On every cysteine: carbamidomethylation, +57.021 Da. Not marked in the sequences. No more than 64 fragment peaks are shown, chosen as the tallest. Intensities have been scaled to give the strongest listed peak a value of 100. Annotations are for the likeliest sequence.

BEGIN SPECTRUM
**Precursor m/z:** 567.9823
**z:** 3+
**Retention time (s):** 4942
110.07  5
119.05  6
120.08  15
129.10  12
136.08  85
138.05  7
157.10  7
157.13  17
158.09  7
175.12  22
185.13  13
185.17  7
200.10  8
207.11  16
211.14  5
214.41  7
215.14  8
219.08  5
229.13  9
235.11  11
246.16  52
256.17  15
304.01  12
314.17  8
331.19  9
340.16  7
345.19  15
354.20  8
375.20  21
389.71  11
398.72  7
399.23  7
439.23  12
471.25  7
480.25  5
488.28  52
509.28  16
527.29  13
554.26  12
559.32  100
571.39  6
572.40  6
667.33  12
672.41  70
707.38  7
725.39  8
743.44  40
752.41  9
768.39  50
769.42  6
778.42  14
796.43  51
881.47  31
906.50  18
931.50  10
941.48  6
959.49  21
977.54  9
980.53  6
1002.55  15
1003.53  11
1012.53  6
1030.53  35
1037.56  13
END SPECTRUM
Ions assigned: imm Y = 136.08; internal AL-CO = 157.13; y1-NH3 = 158.09; y1 = 175.12; internal AL = 185.13; internal AY-CO = 207.11; a2 = 215.14; y2-NH3 = 229.13; internal AY = 235.11; y2 = 246.16; internal ALA = 256.17; internal AIE = 314.17; b6-H2O++ = 354.20; y3 = 375.20; b7-H2O++ = 389.71; b7++ = 398.72; b3 = 399.23; b8-H2O++ = 471.25; b8++ = 480.25; y4 = 488.28; b4-H2O = 509.28; b4 = 527.29; y5 = 559.32; y6 = 672.41; b6-H2O = 707.38; b6 = 725.39; y7 = 743.44; b7-H2O = 778.42; b7 = 796.43; y8 = 906.50; a8 = 931.50; b8-H2O = 941.48; b8 = 959.49; y9 = 977.54; b9-H2O = 1012.53; b9 = 1030.53
Sequence: ELRQPTAYALAIEAR
Certainty: 99%
Modifications: none; Elemental formula: C75H124N22O23; Bonds covered: 11 of 14; Order not fixed by the main ion series: E1-R3, P5-T6

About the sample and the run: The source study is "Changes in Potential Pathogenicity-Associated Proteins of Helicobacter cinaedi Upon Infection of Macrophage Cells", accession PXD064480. The origin of the sample is Helicobacter cinaedi CCUG 18818 = ATCC BAA-847. Proteins were subjected to digestion with trypsin. Instrument | Q Exactive HF.